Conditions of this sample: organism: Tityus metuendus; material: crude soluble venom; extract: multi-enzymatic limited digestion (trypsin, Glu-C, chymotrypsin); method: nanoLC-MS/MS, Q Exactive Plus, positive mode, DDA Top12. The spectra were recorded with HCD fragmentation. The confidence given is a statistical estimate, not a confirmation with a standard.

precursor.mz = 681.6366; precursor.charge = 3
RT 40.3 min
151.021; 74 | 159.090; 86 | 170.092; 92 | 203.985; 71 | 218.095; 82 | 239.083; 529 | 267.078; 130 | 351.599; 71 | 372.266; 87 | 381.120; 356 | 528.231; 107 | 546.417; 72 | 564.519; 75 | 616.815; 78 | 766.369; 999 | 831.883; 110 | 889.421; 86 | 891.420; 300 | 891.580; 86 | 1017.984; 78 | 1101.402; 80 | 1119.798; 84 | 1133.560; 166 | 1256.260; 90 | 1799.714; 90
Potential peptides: {"CYNMPDSVEIWDSKNNK": "90%"}
Calculated monoisotopic mass: 2041.8874 Da
Intensity explained: 68%
Bond coverage: 6 of 16
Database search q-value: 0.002
Observed mass: 2041.888 Da
Order not shown by the fragments: C1-Y2, P5-S7, E9-I10, W11-K17
Interpreted peaks:
151.021; 74 (unassigned) | 159.090; 86 (Imm-W) | 170.092; 92 (unassigned) | 203.985; 71 (unassigned) | 218.095; 82 (unassigned) | 239.083; 529 (a2) | 267.078; 130 (b2) | 351.599; 71 (unassigned) | 372.266; 87 (unassigned) | 381.120; 356 (b3) | 528.231; 107 (unassigned) | 546.417; 72 (unassigned) | 564.519; 75 (unassigned) | 616.815; 78 (y10^2) | 766.369; 999 (y13^2) | 831.883; 110 (y14^2) | 889.421; 86 (unassigned) | 891.420; 300 (y7) | 891.580; 86 (unassigned) | 1017.984; 78 (unassigned) | 1101.402; 80 (unassigned) | 1119.798; 84 (unassigned) | 1133.560; 166 (y9) | 1256.260; 90 (unassigned) | 1799.714; 90 (unassigned)